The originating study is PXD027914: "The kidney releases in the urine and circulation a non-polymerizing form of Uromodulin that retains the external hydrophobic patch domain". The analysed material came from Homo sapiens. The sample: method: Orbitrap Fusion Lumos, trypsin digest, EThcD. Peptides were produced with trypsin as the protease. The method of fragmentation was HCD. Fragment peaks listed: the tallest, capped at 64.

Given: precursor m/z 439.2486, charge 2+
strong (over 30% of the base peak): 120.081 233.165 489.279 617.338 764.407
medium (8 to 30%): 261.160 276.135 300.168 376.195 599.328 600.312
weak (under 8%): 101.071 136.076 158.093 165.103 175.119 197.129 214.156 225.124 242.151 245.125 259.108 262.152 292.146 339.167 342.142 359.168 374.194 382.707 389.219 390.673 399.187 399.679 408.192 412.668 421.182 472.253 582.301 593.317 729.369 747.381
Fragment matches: immonium Q = 101.07; immonium F = 120.08; y1-NH3 = 158.09; y1 = 175.12; int. QI-CO = 214.16; a2 = 233.17; int. QI = 242.15; y2-NH3 = 245.13; b2 = 261.16; y2 = 262.15; int. FQ = 276.14; y5-H2O++ = 300.17; y3-NH3 = 359.17; y6-NH3++ = 374.19; y3 = 376.20; y6++ = 382.71; b3 = 389.22; y4-NH3 = 472.25; y4 = 489.28; y5-NH3 = 600.31; y5 = 617.34; y6-NH3 = 747.38; y6 = 764.41
First choice: IFQINSR
Posterior probability: 99%
Alternatives: nothing close
Formula: C39H64N12O11
Error: +1.0 ppm
Intensity explained: 89%
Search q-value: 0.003
Precursor neutral mass: 876.483 Da
Peptide ends: one end was not made by the enzyme